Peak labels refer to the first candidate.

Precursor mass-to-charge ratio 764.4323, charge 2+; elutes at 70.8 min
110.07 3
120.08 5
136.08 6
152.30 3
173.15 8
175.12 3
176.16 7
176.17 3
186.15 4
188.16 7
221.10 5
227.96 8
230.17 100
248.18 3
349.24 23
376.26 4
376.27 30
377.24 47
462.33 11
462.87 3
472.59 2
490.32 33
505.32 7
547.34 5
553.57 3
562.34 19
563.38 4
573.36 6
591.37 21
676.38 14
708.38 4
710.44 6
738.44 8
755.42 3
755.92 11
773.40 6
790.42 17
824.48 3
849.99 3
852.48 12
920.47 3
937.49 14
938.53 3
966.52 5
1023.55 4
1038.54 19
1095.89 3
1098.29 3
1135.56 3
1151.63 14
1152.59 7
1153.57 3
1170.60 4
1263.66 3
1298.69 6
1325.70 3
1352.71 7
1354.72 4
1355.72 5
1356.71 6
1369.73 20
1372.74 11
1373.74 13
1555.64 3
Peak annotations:
y_1 +K(+229.16): 376.27
y_2 +E: 505.32
y_3 +G: 562.34
y_4 +N: 676.38
y_5 +N: 790.42
y_6 +F: 937.49
y_7 +T: 1038.54
y_8 +L: 1151.63
b_1 +(+229.16)-F: 377.24
b_2 +L: 490.32
b_3 +T: 591.37
b_4 +F: 738.44
b_5 +N: 852.48
b_6 +N: 966.52
b_7 +G: 1023.55
b_8 +E: 1152.59
y_5-NH3: 773.40
y_6-NH3: 920.47
b_3-H2O: 573.36
b_8-NH3: 1135.56
a_1: 349.24
a_2: 462.33
a_3: 563.38
a_4: 710.44
a_5: 824.48
a_6: 938.53
precursor-H2O++: 755.42
precursor-NH3++: 755.92
imm F: 120.08
tag ion: 230.17
First choice: (+229.16)-FLTFNNGEK(+229.16)
Match confidence: almost certain
Alternative assignments: nothing close
Elemental formula: C65[13C]8H112N14[15N]2O19; Calculated monoisotopic mass: 1526.8499 Da; Mass error: +0.1 ppm; Explained intensity: 72%; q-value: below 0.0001; Measured neutral mass: 1526.850 Da

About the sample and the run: The analysed material came from Drosophila melanogaster. The sample: material: embryos; time: 18-24 h after egg laying; extract: anti-HA immunoprecipitation; mixed conditions: BRWD3-HA IP and Oregon-R control IP, 3 replicates each. Digestion of the proteins employed trypsin. Instrument: Orbitrap Fusion, HCD.